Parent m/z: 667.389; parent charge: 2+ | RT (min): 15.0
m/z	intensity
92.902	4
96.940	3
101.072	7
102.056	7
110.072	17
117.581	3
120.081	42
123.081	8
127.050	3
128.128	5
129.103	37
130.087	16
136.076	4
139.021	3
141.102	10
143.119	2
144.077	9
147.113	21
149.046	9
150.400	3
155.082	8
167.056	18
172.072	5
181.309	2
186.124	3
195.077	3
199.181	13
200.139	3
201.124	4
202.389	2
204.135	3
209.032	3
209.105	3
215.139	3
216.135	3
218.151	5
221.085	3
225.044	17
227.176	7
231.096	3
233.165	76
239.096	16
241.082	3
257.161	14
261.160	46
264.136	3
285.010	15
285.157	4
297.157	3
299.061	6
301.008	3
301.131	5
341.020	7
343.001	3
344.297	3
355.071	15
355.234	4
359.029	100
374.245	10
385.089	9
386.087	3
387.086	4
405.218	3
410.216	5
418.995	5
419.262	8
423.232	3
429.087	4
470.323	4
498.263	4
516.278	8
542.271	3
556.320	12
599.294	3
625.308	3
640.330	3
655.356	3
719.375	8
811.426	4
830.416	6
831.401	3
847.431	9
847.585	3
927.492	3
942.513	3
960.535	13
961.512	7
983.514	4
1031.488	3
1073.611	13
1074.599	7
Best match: FIILQYHGSKK - almost certain
Modified residues: none
Protein match: Probable cytosol aminopeptidase (pepA, A0A0K2G6Y2)
Location: 249-259
Fragment assignments: Q immonium = 101.072, H immonium = 110.072, F immonium = 120.081, y1-H2O = 129.103, y1-NH3 = 130.087, Y immonium = 136.076, y1 = 147.113, a2 = 233.165, b2 = 261.160, int(ILQ) = 355.234, b3 = 374.245, int(HGSK) = 410.216, y4 = 419.262, int(LQYH) = 542.271, y5 = 556.320, y7-NH3 = 830.416, y8-H2O = 942.513, y8 = 960.535, y9 = 1073.611

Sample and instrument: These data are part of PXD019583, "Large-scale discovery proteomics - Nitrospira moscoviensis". This one is from Nitrospira moscoviensis. Sample conditions: strain: M-1; genome: NZ_CP011801.1; material: cells; medium: NOB mineral salts medium with nitrite; setting: membrane bioreactor, steady state; extract: membrane protein fraction (DDM solubilised). Protein digestion was performed with trypsin. MS instrument: Q Exactive.